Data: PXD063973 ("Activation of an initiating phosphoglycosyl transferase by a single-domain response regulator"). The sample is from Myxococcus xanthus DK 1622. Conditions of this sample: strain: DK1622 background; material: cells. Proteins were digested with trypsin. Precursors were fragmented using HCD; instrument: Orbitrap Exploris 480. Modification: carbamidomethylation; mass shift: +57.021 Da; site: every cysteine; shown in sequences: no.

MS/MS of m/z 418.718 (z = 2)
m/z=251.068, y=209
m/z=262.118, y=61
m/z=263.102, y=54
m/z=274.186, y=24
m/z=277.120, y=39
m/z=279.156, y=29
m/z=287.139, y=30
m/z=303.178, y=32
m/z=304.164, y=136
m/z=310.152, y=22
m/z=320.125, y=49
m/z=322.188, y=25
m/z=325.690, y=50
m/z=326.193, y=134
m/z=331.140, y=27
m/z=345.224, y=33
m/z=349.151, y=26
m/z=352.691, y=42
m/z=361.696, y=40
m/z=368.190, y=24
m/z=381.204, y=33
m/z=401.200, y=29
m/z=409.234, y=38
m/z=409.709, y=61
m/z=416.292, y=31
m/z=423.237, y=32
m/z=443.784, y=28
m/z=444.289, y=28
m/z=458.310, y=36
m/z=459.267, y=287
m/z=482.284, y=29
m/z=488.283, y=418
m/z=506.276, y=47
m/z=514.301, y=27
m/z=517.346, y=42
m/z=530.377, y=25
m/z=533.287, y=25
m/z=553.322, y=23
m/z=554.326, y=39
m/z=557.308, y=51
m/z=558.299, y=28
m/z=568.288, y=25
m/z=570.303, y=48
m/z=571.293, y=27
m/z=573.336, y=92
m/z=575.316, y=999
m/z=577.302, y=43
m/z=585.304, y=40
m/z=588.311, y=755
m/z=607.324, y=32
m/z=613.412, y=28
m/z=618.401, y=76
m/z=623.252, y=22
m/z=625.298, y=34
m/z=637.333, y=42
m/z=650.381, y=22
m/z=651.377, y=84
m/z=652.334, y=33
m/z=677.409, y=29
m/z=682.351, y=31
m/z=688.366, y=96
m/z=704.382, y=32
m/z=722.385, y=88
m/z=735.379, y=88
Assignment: GGFSALER (highly likely, 90%)
Modifications: none | Theoretical neutral mass: 835.4188 Da | Intensity explained: 39% | Backbone bonds with an ion: 4 of 7 | Protein match: TPR domain protein (MXAN_1948, Q1DAY7) | Protein positions: 1219-1226 | Protein's organism: Myxococcus xanthus | Measured neutral mass: 835.421 Da | Stretches of unproven order: A5-L6, E7-R8
Peak assignments:
b3	262.12
y5-H2O++	279.16
y2-NH3	287.14
y2	304.16
b4-H2O	331.14
b4	349.15
y6-H2O++	352.69
y6++	361.70
y7-H2O++	381.20
precursor-H2O++	409.71
y4	488.28
y5-H2O	557.31
y5	575.32
y6	722.39